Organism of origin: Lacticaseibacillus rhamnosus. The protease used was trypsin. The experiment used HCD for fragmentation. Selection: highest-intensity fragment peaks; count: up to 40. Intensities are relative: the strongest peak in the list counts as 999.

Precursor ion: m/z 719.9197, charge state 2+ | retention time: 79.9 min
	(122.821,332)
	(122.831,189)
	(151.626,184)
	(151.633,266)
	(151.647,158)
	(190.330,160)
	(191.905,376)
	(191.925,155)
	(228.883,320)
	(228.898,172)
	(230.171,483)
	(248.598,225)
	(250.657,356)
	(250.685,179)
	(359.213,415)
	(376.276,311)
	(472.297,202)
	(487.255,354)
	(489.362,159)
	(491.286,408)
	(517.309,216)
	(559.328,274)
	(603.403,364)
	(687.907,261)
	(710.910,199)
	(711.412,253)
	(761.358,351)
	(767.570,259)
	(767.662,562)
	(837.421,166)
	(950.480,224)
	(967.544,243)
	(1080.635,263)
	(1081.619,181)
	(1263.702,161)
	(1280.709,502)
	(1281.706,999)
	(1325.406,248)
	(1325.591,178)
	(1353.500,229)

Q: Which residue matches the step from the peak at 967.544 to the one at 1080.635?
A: Observed difference: 113.091. Matching residue: leucine or isoleucine (L/I). Residue mass: 113.084.

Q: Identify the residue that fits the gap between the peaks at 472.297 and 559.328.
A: gap=87.031; residue=serine (S); residue mass=87.032

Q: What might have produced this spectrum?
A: (tmt)-ELSYNNIK(tmt) (prob. 0.99)

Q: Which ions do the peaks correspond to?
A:
- 376.276: y1
- 489.362: y2
- 603.403: y3
- 967.544: y6
- 1080.635: y7
- 359.213: b1
- 472.297: b2
- 559.328: b3
- 950.480: b6
- 710.910: p-H2O^2
- 711.412: p-NH3^2
- 230.171: intact tag

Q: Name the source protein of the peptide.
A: Bifunctional purine biosynthesis protein PurH (purH, A0A0M2G5V7), residues 238 to 245.

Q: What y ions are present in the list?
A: y1, y2, y3, y6 and y7.

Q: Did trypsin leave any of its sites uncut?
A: Zero missed sites.